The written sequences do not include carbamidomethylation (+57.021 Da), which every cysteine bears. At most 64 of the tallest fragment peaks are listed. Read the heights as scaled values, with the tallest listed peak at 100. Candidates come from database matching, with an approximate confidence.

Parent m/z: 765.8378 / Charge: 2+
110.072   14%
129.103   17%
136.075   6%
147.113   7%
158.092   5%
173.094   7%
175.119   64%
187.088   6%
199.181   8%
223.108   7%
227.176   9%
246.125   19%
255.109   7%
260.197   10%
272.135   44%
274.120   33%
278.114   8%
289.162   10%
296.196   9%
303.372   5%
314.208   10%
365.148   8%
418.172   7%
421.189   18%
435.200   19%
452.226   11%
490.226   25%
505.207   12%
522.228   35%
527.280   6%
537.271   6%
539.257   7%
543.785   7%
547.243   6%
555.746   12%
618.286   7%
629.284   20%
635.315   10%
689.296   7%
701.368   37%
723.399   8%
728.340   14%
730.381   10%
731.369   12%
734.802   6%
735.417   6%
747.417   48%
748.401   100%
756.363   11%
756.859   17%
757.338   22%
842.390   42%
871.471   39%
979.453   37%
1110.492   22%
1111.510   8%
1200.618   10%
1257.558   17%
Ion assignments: 110.072 imm(H) | 158.092 y1-NH3 | 175.119 y1 | 246.125 a2 | 272.135 y2-NH3 | 274.120 b2 | 289.162 y2 | 421.189 b3 | 490.226 y8^2+ | 547.243 y9-NH3^2+ | 555.746 y9^2+ | 629.284 y10^2+ | 689.296 b5 | 728.340 y6 | 842.390 y7 | 979.453 y8 | 1110.492 y9 | 1257.558 y10
Call: SWFMHNNSHTNR
Probability correct: 99%
Modifications: none
Calculated monoisotopic mass: 1529.6582 Da
Precursor error: +1.8 ppm
Intensity explained: 41%
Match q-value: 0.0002
Source protein: E3 ubiquitin-protein ligase TRIM9 (TRIM9, Q9C026)
Organism: Homo sapiens
Stretches of unproven order: S1-W2, N7-T10

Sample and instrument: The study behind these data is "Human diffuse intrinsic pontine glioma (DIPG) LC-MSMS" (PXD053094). Taxonomy: Homo sapiens. Whole-cell lysates of DIPG cells immunoprecipitated with anti-Flag affinity gel, eluates run on SDS-PAGE, Coomassie-stained bands excised, in-gel digested and analysed by LC-MS/MS on a Q Exactive HF; database search against human UniProt at 1% FDR. Recorded for this sample: material: anti-Flag immunoprecipitate from whole-cell lysate; extract: Flag affinity pull-down, SDS-PAGE gel bands. The digesting enzyme was trypsin. Acquired on Q Exactive HF with HCD.